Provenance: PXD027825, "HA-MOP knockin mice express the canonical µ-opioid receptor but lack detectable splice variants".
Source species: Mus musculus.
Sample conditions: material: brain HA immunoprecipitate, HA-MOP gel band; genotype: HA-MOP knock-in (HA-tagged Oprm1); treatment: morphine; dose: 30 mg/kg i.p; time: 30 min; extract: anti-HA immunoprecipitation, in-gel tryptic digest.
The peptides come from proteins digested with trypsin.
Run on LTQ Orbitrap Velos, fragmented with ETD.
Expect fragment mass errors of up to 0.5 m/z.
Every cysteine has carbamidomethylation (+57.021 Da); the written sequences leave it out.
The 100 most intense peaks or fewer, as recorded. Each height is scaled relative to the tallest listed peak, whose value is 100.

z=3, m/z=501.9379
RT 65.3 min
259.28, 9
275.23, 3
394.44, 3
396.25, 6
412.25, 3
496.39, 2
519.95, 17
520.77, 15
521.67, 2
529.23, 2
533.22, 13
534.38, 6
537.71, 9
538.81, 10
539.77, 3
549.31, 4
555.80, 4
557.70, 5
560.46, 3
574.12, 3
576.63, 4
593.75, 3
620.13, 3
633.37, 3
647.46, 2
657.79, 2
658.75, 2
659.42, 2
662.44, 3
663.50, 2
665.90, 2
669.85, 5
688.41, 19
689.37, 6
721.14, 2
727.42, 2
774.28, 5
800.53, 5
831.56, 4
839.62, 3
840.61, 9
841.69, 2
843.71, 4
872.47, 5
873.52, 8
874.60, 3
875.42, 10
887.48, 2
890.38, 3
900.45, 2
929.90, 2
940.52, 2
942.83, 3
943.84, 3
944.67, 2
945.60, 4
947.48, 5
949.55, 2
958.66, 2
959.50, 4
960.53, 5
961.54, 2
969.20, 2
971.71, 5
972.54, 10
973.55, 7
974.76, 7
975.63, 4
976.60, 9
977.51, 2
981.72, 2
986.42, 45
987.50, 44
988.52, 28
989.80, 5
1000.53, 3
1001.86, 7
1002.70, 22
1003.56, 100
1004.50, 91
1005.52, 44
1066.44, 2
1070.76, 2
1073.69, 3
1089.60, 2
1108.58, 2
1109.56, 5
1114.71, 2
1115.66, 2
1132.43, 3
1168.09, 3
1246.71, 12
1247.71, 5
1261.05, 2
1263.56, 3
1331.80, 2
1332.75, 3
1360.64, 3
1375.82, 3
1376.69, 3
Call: LLM(ox)EIIPEHHQK (90%)
Modified residues: oxidation on M3
Formula: C67H110N18O19S
Calculated monoisotopic mass: 1502.7915 Da
Precursor mass error: +0.2 ppm
Cleavages seen: 4 of 11
Measured neutral mass: 1502.792 Da
Order taken from the database: L1-M3, E4-I5, I6-E8, Q11-K12
Marked peaks: 259.28 -> z2, 533.22 -> z4, 633.37 -> c5, 872.47 -> z7, 972.54 -> c8, 1114.71 -> z9, 1246.71 -> c10